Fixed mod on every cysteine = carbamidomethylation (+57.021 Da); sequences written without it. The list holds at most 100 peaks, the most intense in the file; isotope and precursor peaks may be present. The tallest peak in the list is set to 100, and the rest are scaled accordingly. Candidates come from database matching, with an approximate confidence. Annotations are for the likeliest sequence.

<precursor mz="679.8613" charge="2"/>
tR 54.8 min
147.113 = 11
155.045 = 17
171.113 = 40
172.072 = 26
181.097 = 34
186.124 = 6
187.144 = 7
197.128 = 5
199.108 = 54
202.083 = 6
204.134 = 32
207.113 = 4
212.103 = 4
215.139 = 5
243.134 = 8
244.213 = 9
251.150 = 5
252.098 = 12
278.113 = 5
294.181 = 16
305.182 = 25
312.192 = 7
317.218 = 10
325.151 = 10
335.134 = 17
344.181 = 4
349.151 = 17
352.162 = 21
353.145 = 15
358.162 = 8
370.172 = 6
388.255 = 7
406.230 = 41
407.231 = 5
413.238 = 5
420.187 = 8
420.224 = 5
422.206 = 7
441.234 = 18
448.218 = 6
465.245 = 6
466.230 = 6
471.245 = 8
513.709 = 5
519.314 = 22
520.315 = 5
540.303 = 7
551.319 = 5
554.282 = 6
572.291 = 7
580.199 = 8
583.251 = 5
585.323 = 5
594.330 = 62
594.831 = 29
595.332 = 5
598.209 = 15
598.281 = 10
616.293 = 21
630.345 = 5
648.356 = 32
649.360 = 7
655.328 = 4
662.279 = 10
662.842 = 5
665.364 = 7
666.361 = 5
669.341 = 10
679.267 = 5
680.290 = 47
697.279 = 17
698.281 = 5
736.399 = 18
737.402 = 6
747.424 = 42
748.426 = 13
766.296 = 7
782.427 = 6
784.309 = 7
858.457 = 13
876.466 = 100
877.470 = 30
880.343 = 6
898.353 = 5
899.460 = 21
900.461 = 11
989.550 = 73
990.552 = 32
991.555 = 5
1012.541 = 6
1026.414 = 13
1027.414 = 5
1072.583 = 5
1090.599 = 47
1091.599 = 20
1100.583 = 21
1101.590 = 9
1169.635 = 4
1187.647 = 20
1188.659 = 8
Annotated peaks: 147.113 [y1 +K], 204.134 [y2 +G], 305.182 [y3 +T], 406.230 [y4 +T], 519.314 [y5 +I], 648.356 [y6 +E], 747.424 [y7 +V], 876.466 [y8 +E], 989.550 [y9 +I], 1090.599 [y10 +T], 1187.647 [y11 +P], 594.330 [y11(2+)], 172.072 [b2 +GN], 370.172 [b4 +PT], 186.124 [y2-H2O], 630.345 [y6-H2O], 858.457 [y8-H2O], 1072.583 [y10-H2O], 1169.635 [y11-H2O], 585.323 [y11-H2O(2+)], 155.045 [b2-NH3], 252.098 [b3-NH3], 352.162 [b4-H2O], 353.145 [b4-NH3], 465.245 [b5-H2O], 466.230 [b5-NH3], 171.113 [int(PT-CO)], 181.097 [int(PT-H2O)], 187.144 [int(TI-CO)], 197.128 [int(TI-H2O)], 199.108 [int(PT)], 212.103 [int(NP)], 215.139 [int(TI)], 243.134 [int(IE)], 294.181 [int(PTI-H2O)], 312.192 [int(PTI)], 344.181 [int(TIE)], 358.162 [int(EVE)], 441.234 [int(PTIE)], 471.245 [int(IEVE)], 540.303 [int(PTIEV)], 669.341 [int(PTIEVE)], 407.231 [y4 13C], 520.315 [y5 13C], 594.831 [y11(2+) 13C], 595.332 [y11(2+) 13C2], 649.360 [y6 13C], 748.426 [y7 13C], 877.470 [y8 13C], 990.552 [y9 13C], 991.555 [y9 13C2], 1091.599 [y10 13C], 1188.659 [y11 13C]
Candidates:
  GNPTIEVEITTGK	0.99
PTMs: none | Theoretical neutral mass: 1357.7089 Da | Error: -0.6 ppm | Backbone bonds with an ion: 11 of 12 | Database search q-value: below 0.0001 | Source protein: Enolase 1 (ENO, P51555) | Residues: 16-28 | Precursor neutral mass: 1357.708 Da | Stretches of unproven order: G1-N2
Probable co-eluting peptide: EDHSEVSNQLYANYAIGK [z=3] - 317.218 [y3], 388.255 [y4], 551.319 [y5], 598.209 [b5], 665.364 [y6], 697.279 [b6], 736.399 [y7], 784.309 [b7], 898.353 [b8], 899.460 [y8], 1012.541 [y9], 1026.414 [b9]

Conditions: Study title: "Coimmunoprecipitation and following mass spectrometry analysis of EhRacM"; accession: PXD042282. This sample is of Entamoeba histolytica HM-1:IMSS origin. Sample details: strain: HM-1:IMSS; material: trophozoites; genotype: empty vector (pEhEx-HA mock); treatment: DSP crosslinking; medium: BIS medium; extract: anti-HA co-immunoprecipitation eluate. Digest: trypsin. Measured on Orbitrap Fusion Lumos.